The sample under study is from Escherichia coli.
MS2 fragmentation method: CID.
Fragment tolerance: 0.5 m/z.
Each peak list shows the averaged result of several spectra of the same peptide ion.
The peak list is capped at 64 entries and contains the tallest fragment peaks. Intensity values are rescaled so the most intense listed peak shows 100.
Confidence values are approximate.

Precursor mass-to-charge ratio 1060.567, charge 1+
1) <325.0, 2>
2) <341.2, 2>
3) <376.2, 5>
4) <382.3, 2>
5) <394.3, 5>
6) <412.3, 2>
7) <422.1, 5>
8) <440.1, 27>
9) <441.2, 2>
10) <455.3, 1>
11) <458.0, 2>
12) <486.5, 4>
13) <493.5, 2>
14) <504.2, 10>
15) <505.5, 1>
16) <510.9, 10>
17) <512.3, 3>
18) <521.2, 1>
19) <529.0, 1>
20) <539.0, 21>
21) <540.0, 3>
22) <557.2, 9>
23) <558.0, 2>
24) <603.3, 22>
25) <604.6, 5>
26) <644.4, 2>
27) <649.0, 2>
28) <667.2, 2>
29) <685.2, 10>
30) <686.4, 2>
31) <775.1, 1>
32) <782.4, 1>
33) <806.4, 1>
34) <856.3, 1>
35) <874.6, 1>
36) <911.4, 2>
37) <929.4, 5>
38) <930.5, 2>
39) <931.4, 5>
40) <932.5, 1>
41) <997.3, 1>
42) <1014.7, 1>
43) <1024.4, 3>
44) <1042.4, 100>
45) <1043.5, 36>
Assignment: EGVGDVKPFL 99%
PTMs: none; Calculated monoisotopic mass: 1059.5601 Da; Backbone bonds with an ion: 5 of 9; Taxon: Escherichia coli; Residues whose order the peaks leave open: G2-D5, P8-F9
Peak annotations: {"b(5)-H2O": 440.1, "b(5)-H2O 13C": 441.2, "y(4)": 504.2, "b(6)": 557.2, "y(5)": 603.3, "b(7)": 685.2, "b(9)-H2O": 911.4, "b(9)": 929.4, "b(9) 13C": 930.5, "y(9)": 931.4, "y(9) 13C": 932.5, "parent-H2O": 1042.4}